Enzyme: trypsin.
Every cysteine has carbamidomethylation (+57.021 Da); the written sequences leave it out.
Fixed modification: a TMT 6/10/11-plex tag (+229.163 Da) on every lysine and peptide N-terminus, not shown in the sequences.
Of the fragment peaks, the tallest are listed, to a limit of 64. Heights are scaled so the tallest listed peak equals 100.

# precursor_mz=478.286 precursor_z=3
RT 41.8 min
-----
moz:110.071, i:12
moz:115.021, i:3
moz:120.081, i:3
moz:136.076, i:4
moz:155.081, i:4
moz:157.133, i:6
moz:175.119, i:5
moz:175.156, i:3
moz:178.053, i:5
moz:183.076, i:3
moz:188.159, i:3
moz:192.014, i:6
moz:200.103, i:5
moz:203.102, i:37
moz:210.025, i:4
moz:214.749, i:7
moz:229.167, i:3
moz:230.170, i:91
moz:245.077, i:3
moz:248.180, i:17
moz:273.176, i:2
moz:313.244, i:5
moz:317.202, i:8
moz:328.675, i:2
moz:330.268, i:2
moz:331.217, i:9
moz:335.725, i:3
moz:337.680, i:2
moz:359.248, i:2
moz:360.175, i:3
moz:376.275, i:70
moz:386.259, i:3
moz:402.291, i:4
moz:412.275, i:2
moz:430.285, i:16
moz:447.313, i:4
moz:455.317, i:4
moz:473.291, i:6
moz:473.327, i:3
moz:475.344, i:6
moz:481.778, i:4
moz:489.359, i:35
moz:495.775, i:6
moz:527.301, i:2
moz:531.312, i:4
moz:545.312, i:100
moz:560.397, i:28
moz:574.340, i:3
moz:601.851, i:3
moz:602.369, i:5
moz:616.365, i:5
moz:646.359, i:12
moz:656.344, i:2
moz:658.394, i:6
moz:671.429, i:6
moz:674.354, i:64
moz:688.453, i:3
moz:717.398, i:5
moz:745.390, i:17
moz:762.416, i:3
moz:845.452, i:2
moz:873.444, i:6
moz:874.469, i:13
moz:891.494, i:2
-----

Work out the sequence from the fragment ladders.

With a charge of 3+, the precursor at m/z 478.286 amounts to 1431.836 Da as a neutral molecule.

The y series goes from the C-terminus, and its starting value is water plus a proton (19.018):
y1 376.275: +357.257 = K(+229.16)
y2 489.359: +113.084 = L/I
y3 560.397: +71.038 = A
y4 688.453: +128.056 = Q
Beyond the last y ion, up to the whole peptide (MH+): 744.39 = an unassigned stretch

b series | from N-terminus | start H+ (1.007):
b1 317.202: +316.195 = S with the terminal +229.16
b2 430.285: +113.083 = L/I
b3 545.312: +115.027 = D
b4 674.354: +129.042 = E
b5 745.390: +71.036 = A
b6 873.444: +128.054 = Q
How far from the last b ion to MH+ minus water? 541.39 = an unassigned stretch

The assignment is SLDEAQAIK, and calculation gives its mass as 1431.834 Da. The masses do not tell L from I, so that choice is not read from the ladders.

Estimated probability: 99%
Assignments: b3+ = 545.312; tag ion = 230.170; y1+ = 376.275; b4+ = 674.354; y2+ = 489.359; y3+ = 560.397; b5+ = 745.390; b2+ = 430.285; a4+ = 646.359; b1+ = 317.202; y4-NH3+ = 671.429; b6+ = 873.444; internal-AQ = 200.103; a5+ = 717.398; a2+ = 402.291; y4+ = 688.453; internal-DE = 245.077; b4-H2O+ = 656.344; y1-NH3+ = 359.248; b2-H2O+ = 412.275; a6+ = 845.452; b3-H2O+ = 527.301